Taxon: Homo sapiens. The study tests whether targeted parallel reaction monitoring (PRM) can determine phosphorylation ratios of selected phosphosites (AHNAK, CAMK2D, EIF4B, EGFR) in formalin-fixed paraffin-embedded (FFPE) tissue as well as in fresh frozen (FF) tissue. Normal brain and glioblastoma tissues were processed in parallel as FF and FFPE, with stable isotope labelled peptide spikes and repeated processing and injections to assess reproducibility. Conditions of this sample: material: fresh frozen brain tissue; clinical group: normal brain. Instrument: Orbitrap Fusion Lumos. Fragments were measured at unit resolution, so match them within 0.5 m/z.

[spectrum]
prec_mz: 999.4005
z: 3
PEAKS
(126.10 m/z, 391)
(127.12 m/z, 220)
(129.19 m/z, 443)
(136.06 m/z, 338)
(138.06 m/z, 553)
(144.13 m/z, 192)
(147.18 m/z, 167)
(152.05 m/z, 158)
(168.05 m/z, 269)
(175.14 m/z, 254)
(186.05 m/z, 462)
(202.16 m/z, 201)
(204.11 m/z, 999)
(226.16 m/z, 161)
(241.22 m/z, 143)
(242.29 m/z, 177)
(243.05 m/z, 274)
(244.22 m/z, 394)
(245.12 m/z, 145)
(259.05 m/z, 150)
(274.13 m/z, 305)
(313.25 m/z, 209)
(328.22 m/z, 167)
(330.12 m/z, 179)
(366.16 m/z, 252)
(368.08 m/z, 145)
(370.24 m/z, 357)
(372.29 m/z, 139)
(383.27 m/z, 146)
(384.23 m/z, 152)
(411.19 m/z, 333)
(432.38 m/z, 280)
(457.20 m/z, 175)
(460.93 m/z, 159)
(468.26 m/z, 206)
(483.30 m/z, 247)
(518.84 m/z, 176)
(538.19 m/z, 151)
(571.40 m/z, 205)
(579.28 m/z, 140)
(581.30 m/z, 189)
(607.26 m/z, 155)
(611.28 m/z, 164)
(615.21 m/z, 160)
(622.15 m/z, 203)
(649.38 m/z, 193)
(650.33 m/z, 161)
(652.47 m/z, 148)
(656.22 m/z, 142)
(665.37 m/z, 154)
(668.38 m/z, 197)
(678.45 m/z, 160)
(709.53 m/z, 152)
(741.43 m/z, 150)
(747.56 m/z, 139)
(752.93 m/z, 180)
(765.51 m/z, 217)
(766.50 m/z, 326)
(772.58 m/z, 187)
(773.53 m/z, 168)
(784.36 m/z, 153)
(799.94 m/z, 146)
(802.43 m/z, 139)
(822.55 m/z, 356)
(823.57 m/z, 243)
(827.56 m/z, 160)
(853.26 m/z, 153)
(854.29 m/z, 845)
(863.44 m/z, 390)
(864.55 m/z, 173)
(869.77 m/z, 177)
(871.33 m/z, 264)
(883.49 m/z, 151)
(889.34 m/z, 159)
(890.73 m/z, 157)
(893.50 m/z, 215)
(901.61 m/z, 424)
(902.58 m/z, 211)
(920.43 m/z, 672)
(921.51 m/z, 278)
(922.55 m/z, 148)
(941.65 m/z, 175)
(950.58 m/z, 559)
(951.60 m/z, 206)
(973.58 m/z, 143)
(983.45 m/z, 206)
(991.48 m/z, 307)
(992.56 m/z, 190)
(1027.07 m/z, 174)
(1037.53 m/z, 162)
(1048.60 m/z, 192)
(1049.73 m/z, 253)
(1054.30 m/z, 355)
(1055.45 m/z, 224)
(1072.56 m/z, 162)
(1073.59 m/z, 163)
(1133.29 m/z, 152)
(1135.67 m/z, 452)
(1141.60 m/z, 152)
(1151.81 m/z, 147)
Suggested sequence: YGSDDEC[Carbamidomethyl]SSASASSAGAGSNSGAGPGGALGS[Phospho]PK
Confidence: secure
Formula: C114H179N36O55PS | Precursor mass error: +0.7 ppm | Matched intensity: 38% | Bond coverage: 13 of 32 | From protein: Transmembrane and coiled-coil domains protein 2 (TMCC2, O75069) | Protein positions: 473-505 | Precursor neutral mass: 2995.180 Da
Ion assignments:
| m/z | ion |
|---|---|
| 129.19 | y(1)-H2O |
| 136.06 | imm. Y |
| 147.18 | y(1) |
| 226.16 | y(2)-H2O |
| 244.22 | y(2) |
| 313.25 | y(3)-H3PO4 |
| 370.24 | y(4)-H3PO4 |
| 411.19 | y(3) |
| 432.38 | y(9) 2+ |
| 460.93 | y(10) 2+ |
| 468.26 | y(4) |
| 483.30 | y(5)-H3PO4 |
| 538.19 | b(5) |
| 581.30 | y(5) |
| 652.47 | y(6) |
| 668.38 | y(8)-H3PO4 |
| 765.51 | y(9)-H3PO4 |
| 766.50 | y(8) |
| 802.43 | b(17) 2+ |
| 822.55 | y(10)-H3PO4 |
| 823.57 | y(10)-H3PO4 iso1 |
| 863.44 | y(9) |
| 864.55 | y(9) iso1 |
| 893.50 | y(11)-H3PO4 |
| 920.43 | y(10) |
| 921.51 | y(10) iso1 |
| 950.58 | y(12)-H3PO4 |
| 951.60 | y(12)-H3PO4 iso1 |
| 991.48 | y(11) |
| 992.56 | y(11) iso1 |
| 1037.53 | y(13)-H3PO4 |
| 1048.60 | y(12) |
| 1135.67 | y(13) or b(26)-H2O 2+ |